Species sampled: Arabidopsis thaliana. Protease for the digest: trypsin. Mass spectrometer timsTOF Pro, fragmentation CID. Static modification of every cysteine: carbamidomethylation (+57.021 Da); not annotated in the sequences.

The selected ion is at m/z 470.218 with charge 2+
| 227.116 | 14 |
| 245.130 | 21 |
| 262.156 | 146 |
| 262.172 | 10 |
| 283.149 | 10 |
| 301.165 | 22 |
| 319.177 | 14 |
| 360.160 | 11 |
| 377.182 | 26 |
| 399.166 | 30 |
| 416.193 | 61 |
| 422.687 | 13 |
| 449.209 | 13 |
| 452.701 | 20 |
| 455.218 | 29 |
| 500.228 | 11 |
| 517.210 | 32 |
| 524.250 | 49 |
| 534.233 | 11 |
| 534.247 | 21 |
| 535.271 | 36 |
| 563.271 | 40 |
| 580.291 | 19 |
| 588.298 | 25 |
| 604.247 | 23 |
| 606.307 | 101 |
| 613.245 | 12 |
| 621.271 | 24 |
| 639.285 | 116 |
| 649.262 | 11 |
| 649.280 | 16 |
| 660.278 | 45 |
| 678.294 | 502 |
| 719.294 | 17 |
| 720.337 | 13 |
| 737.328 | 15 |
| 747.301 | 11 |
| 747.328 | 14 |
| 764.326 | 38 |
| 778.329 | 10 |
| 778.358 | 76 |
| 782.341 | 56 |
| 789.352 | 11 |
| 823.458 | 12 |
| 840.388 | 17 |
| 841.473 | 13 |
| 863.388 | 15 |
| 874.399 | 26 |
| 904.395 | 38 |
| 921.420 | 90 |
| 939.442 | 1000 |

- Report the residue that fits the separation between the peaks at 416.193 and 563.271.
  Delta = 147.078; match: phenylalanine (F) (residue mass 147.068).

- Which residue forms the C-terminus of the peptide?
  Arginine, i.e. R.

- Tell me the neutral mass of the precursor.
  Result 938.421 Da; calc: (m/z − 1.00728) × 2.

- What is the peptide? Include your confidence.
  - GSRDFDSR | confident, 99%

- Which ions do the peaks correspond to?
  939.442 → p
678.294 → b6
262.156 → y2
639.285 → y5
778.358 → y6-NH3
416.193 → b4
524.250 → y4
660.278 → b6-H2O
563.271 → b5
535.271 → a5
399.166 → b4-NH3
377.182 → y3
621.271 → y5-H2O
301.165 → b3
245.130 → y2-NH3
360.160 → y3-NH3